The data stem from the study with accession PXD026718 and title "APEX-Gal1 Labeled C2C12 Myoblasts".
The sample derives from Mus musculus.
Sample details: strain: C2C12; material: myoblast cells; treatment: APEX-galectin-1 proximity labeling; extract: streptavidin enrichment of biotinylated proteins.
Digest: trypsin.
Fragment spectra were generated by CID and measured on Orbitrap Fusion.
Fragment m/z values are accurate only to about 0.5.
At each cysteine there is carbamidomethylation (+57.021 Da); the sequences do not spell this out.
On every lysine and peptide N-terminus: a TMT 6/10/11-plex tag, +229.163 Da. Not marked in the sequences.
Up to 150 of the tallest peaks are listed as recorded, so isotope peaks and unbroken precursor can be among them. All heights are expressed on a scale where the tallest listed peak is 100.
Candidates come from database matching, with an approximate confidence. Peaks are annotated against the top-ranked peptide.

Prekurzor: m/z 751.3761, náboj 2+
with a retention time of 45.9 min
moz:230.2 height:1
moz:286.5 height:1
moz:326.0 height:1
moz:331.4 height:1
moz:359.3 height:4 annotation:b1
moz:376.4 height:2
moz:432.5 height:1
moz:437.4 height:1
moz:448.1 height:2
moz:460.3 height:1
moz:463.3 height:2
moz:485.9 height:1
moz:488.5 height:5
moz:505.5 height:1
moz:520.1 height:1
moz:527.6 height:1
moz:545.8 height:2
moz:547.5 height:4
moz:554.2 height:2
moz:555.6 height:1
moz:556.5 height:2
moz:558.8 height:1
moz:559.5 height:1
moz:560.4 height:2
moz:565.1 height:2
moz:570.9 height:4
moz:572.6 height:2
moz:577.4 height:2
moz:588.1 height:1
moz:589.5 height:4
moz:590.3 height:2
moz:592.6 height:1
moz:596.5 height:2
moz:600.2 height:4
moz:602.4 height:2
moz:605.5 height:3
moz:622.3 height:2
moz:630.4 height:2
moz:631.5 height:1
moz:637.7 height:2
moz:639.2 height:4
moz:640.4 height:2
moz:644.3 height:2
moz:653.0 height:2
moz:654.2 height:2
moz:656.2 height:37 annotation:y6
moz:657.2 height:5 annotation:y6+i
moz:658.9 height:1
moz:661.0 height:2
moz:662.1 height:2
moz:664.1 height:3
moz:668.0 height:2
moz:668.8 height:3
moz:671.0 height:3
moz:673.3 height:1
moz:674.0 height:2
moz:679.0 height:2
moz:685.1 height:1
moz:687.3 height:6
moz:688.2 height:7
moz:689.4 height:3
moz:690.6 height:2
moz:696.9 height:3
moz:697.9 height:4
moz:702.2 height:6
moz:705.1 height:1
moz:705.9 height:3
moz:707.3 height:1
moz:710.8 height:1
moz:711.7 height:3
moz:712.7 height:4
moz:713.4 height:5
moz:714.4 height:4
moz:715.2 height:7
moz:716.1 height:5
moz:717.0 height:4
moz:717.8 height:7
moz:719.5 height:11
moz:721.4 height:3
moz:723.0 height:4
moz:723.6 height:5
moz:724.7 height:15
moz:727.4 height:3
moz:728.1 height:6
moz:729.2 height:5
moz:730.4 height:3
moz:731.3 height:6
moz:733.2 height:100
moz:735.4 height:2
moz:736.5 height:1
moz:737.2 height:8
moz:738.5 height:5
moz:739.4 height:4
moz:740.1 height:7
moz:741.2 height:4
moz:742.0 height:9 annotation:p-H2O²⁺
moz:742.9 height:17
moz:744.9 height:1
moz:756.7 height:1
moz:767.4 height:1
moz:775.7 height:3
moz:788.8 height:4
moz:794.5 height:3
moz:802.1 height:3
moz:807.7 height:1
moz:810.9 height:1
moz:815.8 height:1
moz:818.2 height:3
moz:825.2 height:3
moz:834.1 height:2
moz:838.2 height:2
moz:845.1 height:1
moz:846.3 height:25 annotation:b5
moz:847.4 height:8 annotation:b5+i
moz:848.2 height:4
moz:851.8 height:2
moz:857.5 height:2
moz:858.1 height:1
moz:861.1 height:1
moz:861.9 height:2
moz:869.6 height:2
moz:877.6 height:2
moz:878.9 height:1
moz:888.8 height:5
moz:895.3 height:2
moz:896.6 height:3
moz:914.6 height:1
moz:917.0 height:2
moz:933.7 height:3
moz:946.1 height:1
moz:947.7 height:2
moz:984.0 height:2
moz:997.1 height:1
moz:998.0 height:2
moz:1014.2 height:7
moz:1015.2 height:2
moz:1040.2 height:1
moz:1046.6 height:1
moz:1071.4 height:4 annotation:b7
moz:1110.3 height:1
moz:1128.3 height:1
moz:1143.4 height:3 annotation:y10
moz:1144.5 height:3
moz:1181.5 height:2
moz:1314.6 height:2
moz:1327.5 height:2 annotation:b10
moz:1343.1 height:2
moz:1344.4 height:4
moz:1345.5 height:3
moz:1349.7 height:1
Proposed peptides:
* EETQEPQGAQR | 95%
Chemical formula: C58[13C]4H101N18[15N]O24 | Calculated mass: 1500.7371 Da | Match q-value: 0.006 | Source protein: ADAMTS-like protein 4 (Adamtsl4, Q80T21) | Organism: Mus musculus | Precursor neutral mass: 1500.738 Da | Residues whose order the peaks leave open: E2-E5, P6-Q7, G8-Q10